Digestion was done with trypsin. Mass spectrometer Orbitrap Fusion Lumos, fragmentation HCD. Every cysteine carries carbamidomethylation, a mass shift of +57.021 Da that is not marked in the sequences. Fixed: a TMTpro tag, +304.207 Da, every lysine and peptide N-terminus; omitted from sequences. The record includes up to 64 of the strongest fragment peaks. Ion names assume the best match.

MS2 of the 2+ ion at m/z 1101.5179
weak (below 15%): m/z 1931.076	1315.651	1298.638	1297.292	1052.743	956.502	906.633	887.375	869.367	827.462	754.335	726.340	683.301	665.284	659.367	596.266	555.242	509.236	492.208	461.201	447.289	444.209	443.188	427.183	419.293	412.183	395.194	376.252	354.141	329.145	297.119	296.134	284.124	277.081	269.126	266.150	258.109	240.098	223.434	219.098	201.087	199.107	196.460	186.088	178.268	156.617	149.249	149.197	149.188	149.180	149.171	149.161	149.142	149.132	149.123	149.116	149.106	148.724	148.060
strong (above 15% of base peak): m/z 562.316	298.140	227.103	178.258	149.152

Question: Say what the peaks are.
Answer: 562.316: b3 | 298.140: internal PAE | 227.103: internal PE | 376.252: b1 | 427.183: internal PEAE | 887.375: y9 | 447.289: b2 | 555.242: internal PEAEQ | 443.188: y5-H2O | 461.201: y5 | 956.502: b7 | 659.367: b4 | 199.107: internal PE-CO | 1315.651: b11 | 201.087: y2-H2O | 596.266: internal PPAENS | 827.462: b6 | 329.145: internal AEQ | 395.194: internal PPAE | 284.124: internal ADP | 509.236: internal PPAEN | 412.183: internal PAEN | 266.150: internal PPA | 186.088: internal QG | 148.060: y1 | 869.367: y9-H2O | 419.293: a2 | 258.109: y3-H2O | 219.098: y2

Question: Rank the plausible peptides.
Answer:
- AADPPAENSSAPEAEQGGAE (prob. 90%)

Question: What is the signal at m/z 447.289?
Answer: m/z 447.289 is identified as b2, representing the first 2 residues (AA), charge 1+.

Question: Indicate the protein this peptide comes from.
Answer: Y-box-binding protein 1 (Ybx1, P62960), residues 303 to 322.